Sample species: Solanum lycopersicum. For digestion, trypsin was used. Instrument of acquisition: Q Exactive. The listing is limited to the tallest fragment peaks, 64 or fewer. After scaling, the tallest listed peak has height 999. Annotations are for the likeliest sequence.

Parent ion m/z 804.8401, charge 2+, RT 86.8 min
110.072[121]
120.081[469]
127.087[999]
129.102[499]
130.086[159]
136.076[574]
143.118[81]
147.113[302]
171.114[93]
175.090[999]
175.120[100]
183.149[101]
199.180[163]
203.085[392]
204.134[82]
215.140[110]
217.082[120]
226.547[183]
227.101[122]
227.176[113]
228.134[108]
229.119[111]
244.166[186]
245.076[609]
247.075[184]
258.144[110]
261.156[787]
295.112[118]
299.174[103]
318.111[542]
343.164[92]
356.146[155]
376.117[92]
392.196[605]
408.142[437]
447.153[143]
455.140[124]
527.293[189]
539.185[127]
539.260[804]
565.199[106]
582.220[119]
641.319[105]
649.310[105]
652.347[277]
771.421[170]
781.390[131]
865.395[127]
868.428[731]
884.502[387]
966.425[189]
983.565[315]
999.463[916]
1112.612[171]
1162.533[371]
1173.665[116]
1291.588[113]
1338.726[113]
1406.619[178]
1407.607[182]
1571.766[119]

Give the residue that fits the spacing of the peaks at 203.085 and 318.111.
The residue matching the gap of 115.026 is aspartate (D), residue mass 115.027.

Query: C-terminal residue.
That is lysine (K).

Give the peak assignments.
Imm-F (120.081); y_1-H2O (129.102); y_1-NH3 (130.086); Imm-Y (136.076); y_1 (147.113); a_2 (175.090); b_2 (203.085); y_2 (204.134); internal-SE (217.082); internal-DE (245.076); internal-MD (247.075); y_3 (261.156); internal-YM (295.112); b_3 (318.111); internal-MDE (376.117); y_4 (392.196); internal-DEY (408.142); b_4 (447.153); y_5 (539.260); y_6 (652.347); y_7 (781.390); y_8 (868.428); y_9 (999.463); y_10 (1162.533); y_11 (1291.588)

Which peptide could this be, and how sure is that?
AMDEYMSEIFMGGK (secure, 99%)

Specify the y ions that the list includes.
y1, y2, y3, y4, y5, y6, y7, y8, y9, y10 and y11.

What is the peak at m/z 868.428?
m/z 868.428: y_8, the last 8 residues (SEIFMGGK), charge 1+.